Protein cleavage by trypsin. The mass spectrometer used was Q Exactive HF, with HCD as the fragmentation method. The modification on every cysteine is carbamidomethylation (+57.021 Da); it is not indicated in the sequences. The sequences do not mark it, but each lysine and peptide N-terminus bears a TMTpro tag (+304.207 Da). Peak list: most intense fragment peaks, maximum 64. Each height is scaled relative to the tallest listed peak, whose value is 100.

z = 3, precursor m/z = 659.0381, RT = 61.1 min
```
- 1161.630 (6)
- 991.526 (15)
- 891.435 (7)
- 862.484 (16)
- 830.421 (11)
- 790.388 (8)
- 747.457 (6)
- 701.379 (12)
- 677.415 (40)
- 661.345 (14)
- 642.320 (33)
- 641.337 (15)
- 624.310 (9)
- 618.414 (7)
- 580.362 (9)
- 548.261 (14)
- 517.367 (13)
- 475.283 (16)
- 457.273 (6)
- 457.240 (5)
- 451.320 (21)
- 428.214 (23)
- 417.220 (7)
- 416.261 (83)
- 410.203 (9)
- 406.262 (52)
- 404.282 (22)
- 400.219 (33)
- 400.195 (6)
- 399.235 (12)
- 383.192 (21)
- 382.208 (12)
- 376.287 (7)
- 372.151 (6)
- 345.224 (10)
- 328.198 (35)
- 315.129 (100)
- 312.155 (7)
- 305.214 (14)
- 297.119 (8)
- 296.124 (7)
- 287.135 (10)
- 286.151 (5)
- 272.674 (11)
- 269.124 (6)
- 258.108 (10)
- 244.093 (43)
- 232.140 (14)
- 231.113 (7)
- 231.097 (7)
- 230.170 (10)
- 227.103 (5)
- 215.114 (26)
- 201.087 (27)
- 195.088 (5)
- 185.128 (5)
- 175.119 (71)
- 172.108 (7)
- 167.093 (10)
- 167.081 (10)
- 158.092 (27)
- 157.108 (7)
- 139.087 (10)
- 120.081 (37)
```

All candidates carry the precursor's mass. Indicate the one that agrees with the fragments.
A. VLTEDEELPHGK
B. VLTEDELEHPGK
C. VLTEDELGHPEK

It's C: VLTEDELGHPEK.

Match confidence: 0.99
Annotation: 305.214 tag ion | 376.287 a1 | 404.282 b1 | 451.320 y1 | 517.367 b2 | 580.362 y2 | 618.414 b3 | 677.415 y3 | 747.457 b4 | 862.484 b5 | 991.526 b6 | 1161.630 b8